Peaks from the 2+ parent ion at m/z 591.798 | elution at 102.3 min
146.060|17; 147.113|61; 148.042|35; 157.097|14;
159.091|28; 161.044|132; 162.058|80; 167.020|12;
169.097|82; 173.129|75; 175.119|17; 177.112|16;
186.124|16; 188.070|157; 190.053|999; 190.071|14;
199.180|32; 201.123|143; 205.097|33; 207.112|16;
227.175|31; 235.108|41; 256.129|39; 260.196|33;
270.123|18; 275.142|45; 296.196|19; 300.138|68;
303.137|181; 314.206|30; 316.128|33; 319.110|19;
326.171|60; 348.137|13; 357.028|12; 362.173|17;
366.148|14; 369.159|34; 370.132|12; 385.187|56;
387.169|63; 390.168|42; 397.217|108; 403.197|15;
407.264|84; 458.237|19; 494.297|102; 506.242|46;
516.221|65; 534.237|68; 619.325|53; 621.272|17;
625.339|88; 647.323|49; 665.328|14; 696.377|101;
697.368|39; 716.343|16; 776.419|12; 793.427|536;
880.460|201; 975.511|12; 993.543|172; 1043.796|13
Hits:
1) (ac)-M(ox)LSPAMSFLK 99%
Molecular formula: C53H87N11O15S2
Calculated mass: 1181.5825 Da
Intensity explained: 76%
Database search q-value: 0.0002
Protein: Methylosome subunit pICln (Clns1a, F7FFE2)
Protein's organism: Rattus norvegicus
Peak labels: y1 147.113, a1 162.058, PA internal 169.097, LS-CO internal 173.129, b1 190.053, LS internal 201.123, SF-CO internal 207.112, SF internal 235.108, SPA internal 256.129, y2 260.196, a2 275.142, PAM internal 300.138, b2 303.137, b3-CH4SO 326.171, MSF-H2O internal 348.137, a3 362.173, MSF internal 366.148, SPAM internal 387.169, b3 390.168, y7++ 397.217, y3 407.264, y4 494.297, PAMSF internal 534.237, y5 625.339, PAMSFL internal 647.323, y6 696.377, y7 793.427, y8 880.460, y9 993.543

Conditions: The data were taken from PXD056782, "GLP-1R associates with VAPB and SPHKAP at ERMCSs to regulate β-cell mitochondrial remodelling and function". The origin of the sample is Rattus norvegicus. Recorded for this sample: material: beta cell line (insulinoma cells); extract: anti-FLAG co-immunoprecipitate, on-bead tryptic digest. Digestion: trypsin. Spectra from Q Exactive, fragmentation method HCD.